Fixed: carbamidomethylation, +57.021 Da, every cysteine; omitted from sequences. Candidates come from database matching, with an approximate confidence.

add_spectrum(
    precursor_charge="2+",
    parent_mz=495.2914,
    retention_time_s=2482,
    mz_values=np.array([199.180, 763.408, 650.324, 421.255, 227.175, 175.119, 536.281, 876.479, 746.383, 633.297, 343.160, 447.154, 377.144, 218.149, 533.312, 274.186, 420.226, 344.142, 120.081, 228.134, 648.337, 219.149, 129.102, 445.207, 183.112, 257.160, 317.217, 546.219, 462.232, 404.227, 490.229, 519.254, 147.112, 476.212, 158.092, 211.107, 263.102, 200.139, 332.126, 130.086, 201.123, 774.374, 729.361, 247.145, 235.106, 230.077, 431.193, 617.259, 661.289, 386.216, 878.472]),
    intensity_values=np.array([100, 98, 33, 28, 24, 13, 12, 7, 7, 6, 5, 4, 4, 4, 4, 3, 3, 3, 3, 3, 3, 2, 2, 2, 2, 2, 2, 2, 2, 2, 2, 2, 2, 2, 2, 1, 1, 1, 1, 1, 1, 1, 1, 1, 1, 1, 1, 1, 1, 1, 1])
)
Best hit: LILNDFVR
Conf.: 99%
Modifications: none
Calculated mass: 988.5706 Da
Error: -2.3 ppm
Cleavages seen: 6 of 7
Protein match: Lysine--tRNA ligase (KARS1, Q15046)
Protein positions: 234-241
Protein's organism: Homo sapiens
Order taken from the database: none
Fragment matches: immonium F at 120.081, y(1)-NH3 at 158.092, y(1) at 175.119, a(2) at 199.180, int(LN-CO) at 200.139, int(FV-CO) at 219.149, b(2) at 227.175, int(LN) at 228.134, int(ND) at 230.077, int(DF-CO) at 235.106, int(FV) at 247.145, y(2)-NH3 at 257.160, int(DF) at 263.102, y(2) at 274.186, int(LND) at 343.160, int(NDF) at 377.144, y(3)-NH3 at 404.227, y(3) at 421.255, int(NDFV) at 476.212, int(LNDF) at 490.229, y(4)-NH3 at 519.254, y(4) at 536.281, y(5)-NH3 at 633.297, y(5) at 650.324, y(6)-NH3 at 746.383, y(6) at 763.408

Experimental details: The sample was obtained from Homo sapiens. Dissociation method: HCD.